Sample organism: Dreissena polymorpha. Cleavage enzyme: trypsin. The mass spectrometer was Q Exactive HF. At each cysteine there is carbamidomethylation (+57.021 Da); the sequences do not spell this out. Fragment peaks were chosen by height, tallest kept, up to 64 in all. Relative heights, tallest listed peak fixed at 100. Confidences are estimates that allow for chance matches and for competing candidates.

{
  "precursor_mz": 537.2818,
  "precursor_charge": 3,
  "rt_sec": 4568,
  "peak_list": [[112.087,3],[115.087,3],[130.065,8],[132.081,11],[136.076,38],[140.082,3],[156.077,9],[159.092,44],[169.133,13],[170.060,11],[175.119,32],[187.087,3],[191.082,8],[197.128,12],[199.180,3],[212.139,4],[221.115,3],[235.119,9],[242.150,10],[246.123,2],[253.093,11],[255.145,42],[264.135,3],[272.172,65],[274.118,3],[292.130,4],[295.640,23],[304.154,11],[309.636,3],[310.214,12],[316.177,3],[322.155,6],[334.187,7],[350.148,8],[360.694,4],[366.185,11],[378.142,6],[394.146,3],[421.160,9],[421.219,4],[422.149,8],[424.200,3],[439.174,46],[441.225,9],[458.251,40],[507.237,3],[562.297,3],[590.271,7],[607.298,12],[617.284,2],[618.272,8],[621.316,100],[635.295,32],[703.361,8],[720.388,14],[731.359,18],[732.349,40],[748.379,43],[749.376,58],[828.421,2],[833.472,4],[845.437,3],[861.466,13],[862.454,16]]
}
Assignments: imm R-NH3 (112.087) | imm Y (136.076) | imm W (159.092) | internal PV-CO (169.133) | y1 (175.119) | internal PV (197.128) | y3-NH3(2+) (221.115) | internal HP (235.119) | internal LQ (242.150) | internal DH (253.093) | y2-NH3 (255.145) | internal QY-CO (264.135) | y2 (272.172) | a2 (274.118) | internal QY (292.130) | internal PVL (310.214) | internal YW-CO (322.155) | internal HPV (334.187) | internal YW (350.148) | b3-H2O (421.160) | b3 (439.174) | y3-NH3 (441.225) | y3 (458.251) | a5 (607.298) | b5-H2O (617.284) | y4 (621.316) | b5 (635.295) | a6 (720.388) | y5-NH3 (732.349) | b6 (748.379) | y5 (749.376) | a7 (833.472) | y6-NH3 (845.437) | b7 (861.466) | y6 (862.454)
Top hit: WDHPVLLQYWPR
Reliability: 0.99
Mass error: +2.1 ppm | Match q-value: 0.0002 | Source protein: Reelin (DPMN_131701, A0A9D4FR46) | Location: 121-132 | Taxon: Dreissena polymorpha | Measured neutral mass: 1608.824 Da | Stretches of unproven order: W1-H3, P4-V5